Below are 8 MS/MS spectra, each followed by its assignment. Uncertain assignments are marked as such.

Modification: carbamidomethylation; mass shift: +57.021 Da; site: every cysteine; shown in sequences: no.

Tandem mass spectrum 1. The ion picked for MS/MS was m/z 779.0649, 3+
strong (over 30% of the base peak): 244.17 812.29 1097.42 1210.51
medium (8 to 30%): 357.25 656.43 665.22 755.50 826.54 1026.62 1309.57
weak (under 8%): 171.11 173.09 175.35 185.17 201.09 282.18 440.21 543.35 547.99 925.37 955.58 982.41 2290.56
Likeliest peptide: none found

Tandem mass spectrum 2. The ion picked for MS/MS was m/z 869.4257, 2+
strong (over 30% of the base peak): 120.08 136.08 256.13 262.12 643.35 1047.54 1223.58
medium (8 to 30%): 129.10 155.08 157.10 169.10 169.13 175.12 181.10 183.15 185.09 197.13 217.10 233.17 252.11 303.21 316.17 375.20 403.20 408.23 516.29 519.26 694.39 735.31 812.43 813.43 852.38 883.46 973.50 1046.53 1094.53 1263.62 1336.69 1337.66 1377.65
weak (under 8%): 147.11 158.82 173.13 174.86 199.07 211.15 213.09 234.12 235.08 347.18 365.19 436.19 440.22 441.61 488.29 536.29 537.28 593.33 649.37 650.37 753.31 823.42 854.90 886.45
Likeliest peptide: unknown

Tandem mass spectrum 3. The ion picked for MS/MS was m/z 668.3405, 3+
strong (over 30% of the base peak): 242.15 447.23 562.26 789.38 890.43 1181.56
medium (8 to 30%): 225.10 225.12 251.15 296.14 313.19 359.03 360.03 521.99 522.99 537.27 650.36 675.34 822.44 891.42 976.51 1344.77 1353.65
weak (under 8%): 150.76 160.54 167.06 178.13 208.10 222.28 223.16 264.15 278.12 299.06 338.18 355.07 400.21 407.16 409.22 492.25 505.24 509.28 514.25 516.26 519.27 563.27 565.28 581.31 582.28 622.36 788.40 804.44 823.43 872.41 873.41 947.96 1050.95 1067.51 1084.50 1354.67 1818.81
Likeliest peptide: unknown

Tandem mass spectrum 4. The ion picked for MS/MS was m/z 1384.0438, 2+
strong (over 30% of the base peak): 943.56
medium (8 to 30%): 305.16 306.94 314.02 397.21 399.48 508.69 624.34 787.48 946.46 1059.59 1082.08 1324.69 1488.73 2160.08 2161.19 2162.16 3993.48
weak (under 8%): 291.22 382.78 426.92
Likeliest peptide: no peptide assigned

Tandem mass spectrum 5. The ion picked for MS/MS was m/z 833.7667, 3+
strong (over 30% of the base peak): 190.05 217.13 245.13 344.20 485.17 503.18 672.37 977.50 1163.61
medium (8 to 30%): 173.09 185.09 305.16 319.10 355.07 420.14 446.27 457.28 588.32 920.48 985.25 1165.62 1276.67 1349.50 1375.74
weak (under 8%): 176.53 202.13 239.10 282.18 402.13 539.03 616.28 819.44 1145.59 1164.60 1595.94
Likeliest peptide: unidentified

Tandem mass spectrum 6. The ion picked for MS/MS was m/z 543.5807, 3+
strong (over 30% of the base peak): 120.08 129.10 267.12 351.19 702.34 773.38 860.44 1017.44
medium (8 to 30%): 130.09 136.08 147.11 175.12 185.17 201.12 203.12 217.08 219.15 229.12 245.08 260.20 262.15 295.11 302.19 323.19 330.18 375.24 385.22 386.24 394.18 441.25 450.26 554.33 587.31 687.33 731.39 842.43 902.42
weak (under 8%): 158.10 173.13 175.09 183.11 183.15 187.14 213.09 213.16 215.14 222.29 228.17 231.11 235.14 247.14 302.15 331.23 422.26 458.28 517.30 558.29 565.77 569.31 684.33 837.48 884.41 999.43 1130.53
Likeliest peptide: no reliable match

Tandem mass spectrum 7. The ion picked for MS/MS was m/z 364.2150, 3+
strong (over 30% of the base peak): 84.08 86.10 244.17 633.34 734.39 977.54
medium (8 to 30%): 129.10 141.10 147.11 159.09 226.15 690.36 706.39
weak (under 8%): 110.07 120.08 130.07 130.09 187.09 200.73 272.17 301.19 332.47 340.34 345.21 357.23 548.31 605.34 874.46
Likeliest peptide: none found

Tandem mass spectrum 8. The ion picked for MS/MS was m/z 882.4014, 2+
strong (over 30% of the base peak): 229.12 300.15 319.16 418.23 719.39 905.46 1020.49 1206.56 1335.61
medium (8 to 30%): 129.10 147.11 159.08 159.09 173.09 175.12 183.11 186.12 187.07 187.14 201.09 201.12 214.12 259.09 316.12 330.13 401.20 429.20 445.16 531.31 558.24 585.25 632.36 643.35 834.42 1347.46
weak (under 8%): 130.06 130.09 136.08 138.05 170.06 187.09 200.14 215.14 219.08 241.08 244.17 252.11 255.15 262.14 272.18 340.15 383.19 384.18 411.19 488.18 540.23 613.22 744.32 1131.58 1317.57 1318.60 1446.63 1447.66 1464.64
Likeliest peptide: unknown

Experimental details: Taxonomy: Verticillium dahliae JR2. The study characterises the four velvet proteins of the plant-pathogenic fungus Verticillium dahliae (Vel1, Vel2, Vel3, Vos1) in development, secondary metabolism and tomato infection. For the proteomics part, GFP-tagged velvet proteins were affinity-purified from vegetative mycelium with GFP-Trap beads and compared with free GFP and wild-type controls to find interaction partners. Peptides were produced with trypsin as the protease. What were the spectra measured on? Q Exactive HF. Charge deconvolution was applied to those fragments whose charge was readable.